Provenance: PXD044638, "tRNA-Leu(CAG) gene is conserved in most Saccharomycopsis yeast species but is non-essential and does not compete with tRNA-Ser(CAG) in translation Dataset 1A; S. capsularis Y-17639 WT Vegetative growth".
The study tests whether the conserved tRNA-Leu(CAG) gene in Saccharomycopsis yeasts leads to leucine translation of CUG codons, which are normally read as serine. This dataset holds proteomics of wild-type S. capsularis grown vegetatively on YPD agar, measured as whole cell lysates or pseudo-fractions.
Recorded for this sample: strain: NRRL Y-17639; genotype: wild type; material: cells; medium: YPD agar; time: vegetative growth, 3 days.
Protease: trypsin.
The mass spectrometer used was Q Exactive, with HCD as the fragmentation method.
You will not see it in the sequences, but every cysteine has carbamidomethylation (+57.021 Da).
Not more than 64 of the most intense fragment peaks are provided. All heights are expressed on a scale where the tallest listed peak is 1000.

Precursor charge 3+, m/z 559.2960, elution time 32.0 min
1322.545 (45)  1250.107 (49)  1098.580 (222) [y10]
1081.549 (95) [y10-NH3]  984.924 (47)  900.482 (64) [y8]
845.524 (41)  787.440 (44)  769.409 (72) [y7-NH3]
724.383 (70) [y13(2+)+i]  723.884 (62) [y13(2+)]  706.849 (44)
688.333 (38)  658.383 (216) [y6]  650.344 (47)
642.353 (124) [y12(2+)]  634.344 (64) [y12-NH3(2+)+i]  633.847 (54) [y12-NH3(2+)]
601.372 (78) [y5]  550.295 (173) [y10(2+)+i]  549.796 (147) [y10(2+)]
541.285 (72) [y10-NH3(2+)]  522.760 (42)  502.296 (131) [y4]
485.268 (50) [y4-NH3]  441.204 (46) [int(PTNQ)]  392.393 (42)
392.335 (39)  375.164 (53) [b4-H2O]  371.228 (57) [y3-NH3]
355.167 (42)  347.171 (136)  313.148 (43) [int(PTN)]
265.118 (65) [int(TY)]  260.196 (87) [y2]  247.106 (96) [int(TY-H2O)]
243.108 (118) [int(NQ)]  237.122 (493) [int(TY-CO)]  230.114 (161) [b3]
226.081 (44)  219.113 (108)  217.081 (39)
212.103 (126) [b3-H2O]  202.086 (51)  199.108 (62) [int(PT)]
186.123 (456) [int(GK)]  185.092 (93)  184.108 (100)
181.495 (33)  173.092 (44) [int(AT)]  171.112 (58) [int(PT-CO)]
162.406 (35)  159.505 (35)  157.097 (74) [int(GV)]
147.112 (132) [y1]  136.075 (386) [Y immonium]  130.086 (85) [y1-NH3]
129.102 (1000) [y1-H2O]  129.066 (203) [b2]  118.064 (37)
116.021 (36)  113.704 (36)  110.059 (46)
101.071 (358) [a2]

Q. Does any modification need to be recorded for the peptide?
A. Nope.

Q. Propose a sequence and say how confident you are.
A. GATYGKPTNQGVNQLK (prob. 99%)